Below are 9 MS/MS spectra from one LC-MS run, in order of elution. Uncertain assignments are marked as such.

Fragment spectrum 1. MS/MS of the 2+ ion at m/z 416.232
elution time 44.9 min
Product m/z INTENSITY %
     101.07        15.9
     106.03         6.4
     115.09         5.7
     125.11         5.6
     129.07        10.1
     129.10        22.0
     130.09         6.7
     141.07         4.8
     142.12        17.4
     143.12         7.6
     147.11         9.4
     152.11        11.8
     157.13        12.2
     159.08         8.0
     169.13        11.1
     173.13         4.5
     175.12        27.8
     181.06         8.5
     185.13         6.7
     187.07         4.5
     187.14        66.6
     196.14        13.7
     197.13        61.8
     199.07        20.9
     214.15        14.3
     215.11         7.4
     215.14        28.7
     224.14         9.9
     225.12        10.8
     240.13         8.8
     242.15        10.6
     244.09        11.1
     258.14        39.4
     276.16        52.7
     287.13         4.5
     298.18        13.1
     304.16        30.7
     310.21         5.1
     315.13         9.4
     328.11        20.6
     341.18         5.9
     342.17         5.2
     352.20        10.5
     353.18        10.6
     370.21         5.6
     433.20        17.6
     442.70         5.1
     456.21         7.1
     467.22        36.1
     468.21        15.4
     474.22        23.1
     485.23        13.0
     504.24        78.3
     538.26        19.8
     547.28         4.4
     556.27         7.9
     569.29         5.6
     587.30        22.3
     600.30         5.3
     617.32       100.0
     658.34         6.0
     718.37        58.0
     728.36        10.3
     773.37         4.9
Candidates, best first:
#1 LTIAEER	near certain, 98%
Stretches of unproven order: none
Labelled peaks:
- 175.12: y1
- 304.16: y2
- 433.20: y3
- 504.24: y4
- 617.32: y5
- 718.37: y6
- 215.14: b2
- 287.13: y2-NH3
- 600.30: y5-NH3
- 197.13: b2-H2O
- 310.21: b3-H2O
- 187.14: a2
- 157.13: internal IA-CO
- 185.13: internal IA

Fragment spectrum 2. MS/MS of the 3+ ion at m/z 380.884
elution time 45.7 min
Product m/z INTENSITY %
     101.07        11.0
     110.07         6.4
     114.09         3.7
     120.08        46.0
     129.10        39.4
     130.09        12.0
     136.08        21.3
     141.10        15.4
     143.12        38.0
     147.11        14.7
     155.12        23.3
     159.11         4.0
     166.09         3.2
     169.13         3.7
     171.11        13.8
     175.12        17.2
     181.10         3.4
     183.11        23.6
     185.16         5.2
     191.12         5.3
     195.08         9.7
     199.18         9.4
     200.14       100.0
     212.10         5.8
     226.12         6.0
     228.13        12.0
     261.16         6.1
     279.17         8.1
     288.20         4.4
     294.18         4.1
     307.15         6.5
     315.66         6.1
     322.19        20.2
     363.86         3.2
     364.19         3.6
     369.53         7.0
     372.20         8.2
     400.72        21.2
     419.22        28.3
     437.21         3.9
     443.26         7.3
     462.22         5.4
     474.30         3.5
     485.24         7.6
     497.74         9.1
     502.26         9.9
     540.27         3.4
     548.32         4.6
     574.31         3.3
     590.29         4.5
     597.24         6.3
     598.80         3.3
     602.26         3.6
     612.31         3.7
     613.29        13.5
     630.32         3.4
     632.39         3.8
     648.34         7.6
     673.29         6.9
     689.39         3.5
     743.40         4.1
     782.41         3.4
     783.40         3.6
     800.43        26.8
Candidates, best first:
#1 NLLAVGGQSPGK	long shot, 35%
#2 something else	likely, 65%
Labelled peaks:
- 147.11: y1
- 630.32: y7
- 315.66: y7++
- 800.43: y9
- 400.72: y9++
- 228.13: b2
- 129.10: y1-H2O
- 130.09: y1-NH3
- 612.31: y7-H2O
- 613.29: y7-NH3
- 307.15: y7-NH3++
- 782.41: y9-H2O
- 783.40: y9-NH3
- 200.14: a2
- 101.07: imm Q

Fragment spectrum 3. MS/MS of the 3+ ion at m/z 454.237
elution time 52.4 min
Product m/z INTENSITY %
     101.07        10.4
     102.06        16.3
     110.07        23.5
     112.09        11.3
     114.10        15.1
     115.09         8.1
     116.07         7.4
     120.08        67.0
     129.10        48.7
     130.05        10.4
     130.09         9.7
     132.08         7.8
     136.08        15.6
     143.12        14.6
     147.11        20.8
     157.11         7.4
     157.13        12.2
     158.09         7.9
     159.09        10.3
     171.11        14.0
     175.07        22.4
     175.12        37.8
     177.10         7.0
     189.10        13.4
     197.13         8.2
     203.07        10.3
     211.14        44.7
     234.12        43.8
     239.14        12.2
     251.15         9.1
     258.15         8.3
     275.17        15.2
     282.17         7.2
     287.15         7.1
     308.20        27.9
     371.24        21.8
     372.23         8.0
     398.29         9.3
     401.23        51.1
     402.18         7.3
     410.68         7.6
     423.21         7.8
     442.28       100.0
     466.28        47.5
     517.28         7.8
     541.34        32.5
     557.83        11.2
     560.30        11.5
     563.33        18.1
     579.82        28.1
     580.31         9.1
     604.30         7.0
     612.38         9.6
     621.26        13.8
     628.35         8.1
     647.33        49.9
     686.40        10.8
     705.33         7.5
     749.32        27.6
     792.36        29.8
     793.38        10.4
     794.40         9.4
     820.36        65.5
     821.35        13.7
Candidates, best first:
#1 FRPLNESEVNR	toss-up, 60%
#2 something else	toss-up, 40%
Labelled peaks:
- 175.12: y1
- 517.28: y4
- 604.30: y5
- 401.23: b3
- 628.35: b5
- 157.11: y1-H2O
- 158.09: y1-NH3
- 287.15: b2-NH3
- 102.06: imm E
- 112.09: imm R-NH3
- 120.08: imm F

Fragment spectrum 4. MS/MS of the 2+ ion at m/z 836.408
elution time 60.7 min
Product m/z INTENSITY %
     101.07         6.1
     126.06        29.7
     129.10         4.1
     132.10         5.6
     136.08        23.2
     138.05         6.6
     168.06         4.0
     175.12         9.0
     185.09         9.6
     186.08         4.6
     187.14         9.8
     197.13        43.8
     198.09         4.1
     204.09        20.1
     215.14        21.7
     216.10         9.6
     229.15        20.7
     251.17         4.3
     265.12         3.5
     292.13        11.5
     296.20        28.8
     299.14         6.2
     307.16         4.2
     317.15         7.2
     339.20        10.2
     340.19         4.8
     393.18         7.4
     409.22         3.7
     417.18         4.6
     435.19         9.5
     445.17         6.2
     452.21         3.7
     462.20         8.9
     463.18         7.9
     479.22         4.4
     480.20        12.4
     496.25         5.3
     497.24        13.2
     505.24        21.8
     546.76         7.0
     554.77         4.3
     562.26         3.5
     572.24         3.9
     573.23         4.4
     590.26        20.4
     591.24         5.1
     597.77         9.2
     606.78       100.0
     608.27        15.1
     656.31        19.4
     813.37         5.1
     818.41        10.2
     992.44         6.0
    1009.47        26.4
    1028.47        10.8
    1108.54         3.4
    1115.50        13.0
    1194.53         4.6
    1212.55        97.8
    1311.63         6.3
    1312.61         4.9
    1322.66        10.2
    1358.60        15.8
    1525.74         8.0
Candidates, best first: no reliable match

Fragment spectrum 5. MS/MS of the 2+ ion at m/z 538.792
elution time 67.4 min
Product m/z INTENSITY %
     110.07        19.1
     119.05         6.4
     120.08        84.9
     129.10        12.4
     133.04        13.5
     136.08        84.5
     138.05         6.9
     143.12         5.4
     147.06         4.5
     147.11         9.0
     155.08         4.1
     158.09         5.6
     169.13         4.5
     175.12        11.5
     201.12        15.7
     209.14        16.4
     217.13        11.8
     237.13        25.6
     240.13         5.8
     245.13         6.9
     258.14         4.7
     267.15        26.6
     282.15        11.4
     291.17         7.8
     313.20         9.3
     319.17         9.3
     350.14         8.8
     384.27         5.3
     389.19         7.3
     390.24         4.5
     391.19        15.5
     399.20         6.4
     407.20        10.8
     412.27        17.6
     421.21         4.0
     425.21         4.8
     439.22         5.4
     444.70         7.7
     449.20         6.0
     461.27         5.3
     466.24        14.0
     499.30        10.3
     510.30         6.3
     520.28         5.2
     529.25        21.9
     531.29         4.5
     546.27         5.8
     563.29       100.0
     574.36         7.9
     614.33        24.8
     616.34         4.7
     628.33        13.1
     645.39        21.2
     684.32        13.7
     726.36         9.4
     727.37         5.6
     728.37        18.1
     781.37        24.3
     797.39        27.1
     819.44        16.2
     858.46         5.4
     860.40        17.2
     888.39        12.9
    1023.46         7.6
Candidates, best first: unknown
Part of the spectrum fits: RGVVSDNC[Carbamidomethyl]YPFSGR [z=3] - y1 175.12, b3 313.20, y3 319.17, b4 412.27, b5 499.30, y5 563.29, b6 614.33, y6 726.36, b7 728.37, b8 888.39

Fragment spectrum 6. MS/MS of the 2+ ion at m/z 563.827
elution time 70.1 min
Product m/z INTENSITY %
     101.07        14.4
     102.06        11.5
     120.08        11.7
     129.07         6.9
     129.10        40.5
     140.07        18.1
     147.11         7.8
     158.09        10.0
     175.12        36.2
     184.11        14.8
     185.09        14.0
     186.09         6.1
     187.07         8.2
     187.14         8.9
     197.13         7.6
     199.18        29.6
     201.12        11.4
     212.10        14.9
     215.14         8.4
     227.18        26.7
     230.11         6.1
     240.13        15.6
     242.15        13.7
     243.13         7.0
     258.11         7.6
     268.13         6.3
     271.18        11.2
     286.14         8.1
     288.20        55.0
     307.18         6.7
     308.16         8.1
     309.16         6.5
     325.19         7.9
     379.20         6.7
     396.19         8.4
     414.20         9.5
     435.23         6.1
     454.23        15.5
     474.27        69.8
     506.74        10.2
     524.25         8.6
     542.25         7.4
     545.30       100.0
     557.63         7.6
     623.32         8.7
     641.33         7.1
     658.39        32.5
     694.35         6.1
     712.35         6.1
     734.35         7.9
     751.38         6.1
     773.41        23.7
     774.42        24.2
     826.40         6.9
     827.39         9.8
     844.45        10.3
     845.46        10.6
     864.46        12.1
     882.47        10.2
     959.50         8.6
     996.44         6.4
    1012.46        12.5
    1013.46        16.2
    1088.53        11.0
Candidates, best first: unidentified

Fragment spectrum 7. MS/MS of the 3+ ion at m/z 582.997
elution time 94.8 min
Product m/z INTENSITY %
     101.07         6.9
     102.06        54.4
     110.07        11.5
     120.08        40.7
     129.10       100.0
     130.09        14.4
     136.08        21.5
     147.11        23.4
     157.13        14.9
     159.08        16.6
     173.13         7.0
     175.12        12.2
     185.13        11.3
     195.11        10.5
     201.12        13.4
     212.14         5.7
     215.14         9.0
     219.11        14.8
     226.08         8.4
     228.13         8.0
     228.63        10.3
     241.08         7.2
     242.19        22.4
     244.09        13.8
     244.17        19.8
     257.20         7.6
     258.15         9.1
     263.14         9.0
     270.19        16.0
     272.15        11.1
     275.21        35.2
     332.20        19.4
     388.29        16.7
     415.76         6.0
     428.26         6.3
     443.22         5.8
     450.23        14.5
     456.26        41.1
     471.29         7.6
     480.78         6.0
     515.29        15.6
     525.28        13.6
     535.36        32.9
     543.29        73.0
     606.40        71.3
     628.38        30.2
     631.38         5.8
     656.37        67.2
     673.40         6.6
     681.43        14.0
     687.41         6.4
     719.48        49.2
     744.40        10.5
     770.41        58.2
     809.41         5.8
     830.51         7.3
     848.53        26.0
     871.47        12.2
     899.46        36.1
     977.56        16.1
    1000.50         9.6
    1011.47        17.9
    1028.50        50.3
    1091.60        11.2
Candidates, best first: no peptide assigned

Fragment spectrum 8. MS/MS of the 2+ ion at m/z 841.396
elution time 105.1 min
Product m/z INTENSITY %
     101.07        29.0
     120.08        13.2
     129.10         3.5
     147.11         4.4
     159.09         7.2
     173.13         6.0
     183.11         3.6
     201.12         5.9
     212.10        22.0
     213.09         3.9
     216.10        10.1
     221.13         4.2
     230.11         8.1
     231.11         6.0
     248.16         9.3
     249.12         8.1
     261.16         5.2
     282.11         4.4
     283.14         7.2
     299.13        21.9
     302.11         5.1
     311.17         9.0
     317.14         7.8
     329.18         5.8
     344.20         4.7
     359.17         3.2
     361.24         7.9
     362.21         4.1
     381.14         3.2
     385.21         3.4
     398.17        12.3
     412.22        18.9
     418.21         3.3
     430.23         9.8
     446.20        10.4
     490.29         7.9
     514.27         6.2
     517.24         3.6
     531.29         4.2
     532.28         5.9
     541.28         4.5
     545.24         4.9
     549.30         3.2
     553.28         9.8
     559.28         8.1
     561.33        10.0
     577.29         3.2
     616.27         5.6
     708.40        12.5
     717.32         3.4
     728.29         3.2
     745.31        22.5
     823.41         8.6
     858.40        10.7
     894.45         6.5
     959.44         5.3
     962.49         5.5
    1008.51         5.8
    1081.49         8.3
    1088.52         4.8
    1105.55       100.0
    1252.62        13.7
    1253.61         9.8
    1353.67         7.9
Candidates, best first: no peptide assigned

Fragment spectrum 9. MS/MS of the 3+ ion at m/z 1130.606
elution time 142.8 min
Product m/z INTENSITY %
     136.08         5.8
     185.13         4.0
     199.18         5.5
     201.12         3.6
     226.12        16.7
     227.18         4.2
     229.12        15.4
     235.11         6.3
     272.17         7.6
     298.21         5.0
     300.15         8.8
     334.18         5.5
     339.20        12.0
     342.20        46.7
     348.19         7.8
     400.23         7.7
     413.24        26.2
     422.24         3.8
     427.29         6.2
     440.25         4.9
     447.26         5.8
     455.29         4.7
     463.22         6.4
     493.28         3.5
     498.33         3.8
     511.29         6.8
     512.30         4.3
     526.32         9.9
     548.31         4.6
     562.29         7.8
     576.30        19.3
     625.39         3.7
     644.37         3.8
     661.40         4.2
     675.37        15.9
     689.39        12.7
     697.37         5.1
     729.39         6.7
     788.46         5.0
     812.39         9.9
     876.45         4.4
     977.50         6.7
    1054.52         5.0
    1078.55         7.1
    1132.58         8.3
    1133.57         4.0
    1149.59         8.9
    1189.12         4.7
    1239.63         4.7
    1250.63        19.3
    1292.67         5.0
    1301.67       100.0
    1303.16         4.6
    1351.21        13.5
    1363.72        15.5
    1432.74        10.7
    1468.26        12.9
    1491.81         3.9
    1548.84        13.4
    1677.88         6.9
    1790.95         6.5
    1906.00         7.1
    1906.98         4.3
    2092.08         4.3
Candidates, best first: no reliable match

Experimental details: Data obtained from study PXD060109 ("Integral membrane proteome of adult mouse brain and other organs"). This one is from Mus musculus. Experimental condition: genotype: wild type; material: bladder; extract: integral membrane fraction (carbonate-extracted); time: adult. Proteins were proteolysed with trypsin.